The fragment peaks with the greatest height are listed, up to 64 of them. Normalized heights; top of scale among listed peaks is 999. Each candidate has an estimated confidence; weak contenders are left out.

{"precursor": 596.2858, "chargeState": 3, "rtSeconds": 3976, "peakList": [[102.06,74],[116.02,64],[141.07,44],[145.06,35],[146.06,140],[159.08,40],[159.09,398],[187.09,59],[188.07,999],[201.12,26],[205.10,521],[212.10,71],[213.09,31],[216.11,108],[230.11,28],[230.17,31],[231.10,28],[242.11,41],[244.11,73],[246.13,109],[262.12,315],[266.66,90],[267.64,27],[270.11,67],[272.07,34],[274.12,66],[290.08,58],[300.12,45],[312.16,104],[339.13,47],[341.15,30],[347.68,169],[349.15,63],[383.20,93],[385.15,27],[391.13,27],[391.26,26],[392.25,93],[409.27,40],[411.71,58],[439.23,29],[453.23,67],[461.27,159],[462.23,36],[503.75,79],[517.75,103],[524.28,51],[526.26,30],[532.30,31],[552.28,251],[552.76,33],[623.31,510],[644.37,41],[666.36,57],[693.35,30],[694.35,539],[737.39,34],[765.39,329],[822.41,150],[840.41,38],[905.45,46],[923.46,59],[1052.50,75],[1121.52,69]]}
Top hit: (+304.21)-SC(+57.02)AAAGTEC(+57.02)LISGW
Match confidence: firm
Molecular formula: C69[13C]7H120N18[15N]2O25S2
Calculated mass: 1785.8350 Da
Explained intensity: 60%
Cleavages seen: 12 of 13
Source protein: Trypsin (P00761)
Residues: 116-129
Neutral mass: 1785.836 Da
Termini: one end was not made by the enzyme
Stretches of unproven order: C9-L10
Peaks accounted for:
* 102.06 = immonium E
* 141.07 = internal-GT-H2O
* 145.06 = internal-SG
* 159.08 = internal-GT
* 159.09 = immonium W
* 187.09 = y1-H2O
* 201.12 = internal-IS
* 205.10 = y1
* 212.10 = internal-AGT-H2O
* 213.09 = internal-TE-H2O
* 230.11 = internal-AGT
* 231.10 = internal-TE
* 244.11 = y2-H2O
* 246.13 = internal-C(+57.02)L-CO
* 262.12 = y2
* 272.07 = internal-EC(+57.02)-H2O
* 274.12 = internal-C(+57.02)L
* 290.08 = internal-EC(+57.02)
* 349.15 = y3
* 391.13 = internal-TEC(+57.02)
* 392.25 = b1
* 462.23 = y4
* 524.28 = a2
* 552.28 = b2
* 623.31 = b3
* 666.36 = a4
* 694.35 = b4
* 737.39 = a5
* 765.39 = b5
* 822.41 = b6
* 905.45 = b7-H2O
* 923.46 = b7
* 1052.50 = b8

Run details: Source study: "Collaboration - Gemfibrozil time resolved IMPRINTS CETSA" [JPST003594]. Sample: Homo sapiens. Experimental condition: strain: PC3; fraction: 7. The protein sample was treated with trypsin for digestion. Tandem mass spectra were obtained on Q Exactive by means of HCD fragmentation.